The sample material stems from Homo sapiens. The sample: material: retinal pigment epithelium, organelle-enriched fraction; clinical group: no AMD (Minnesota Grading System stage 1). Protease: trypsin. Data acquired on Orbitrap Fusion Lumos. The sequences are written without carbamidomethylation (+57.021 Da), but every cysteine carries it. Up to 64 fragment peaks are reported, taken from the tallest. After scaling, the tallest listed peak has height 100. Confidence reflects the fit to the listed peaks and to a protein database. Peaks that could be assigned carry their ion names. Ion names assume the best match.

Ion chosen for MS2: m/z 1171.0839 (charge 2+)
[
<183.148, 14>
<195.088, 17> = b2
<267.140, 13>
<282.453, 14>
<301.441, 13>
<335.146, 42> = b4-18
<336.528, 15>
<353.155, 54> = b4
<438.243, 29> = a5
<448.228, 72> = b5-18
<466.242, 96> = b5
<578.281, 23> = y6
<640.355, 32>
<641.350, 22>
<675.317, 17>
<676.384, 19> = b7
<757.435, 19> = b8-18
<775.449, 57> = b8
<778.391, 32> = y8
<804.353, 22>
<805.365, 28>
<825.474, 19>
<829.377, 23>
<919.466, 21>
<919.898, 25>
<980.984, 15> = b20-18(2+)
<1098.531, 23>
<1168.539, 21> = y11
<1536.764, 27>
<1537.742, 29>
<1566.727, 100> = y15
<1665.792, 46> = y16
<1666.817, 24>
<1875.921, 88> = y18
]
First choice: HGGTIPIVPTAEFQDSISGASEK
Assignment confidence: fairly confident
Close rivals: n/a
Bonds covered: 8 of 22 | Source protein: Glutamate dehydrogenase 2, mitochondrial (GLUD2, P49448) | Protein's organism: Homo sapiens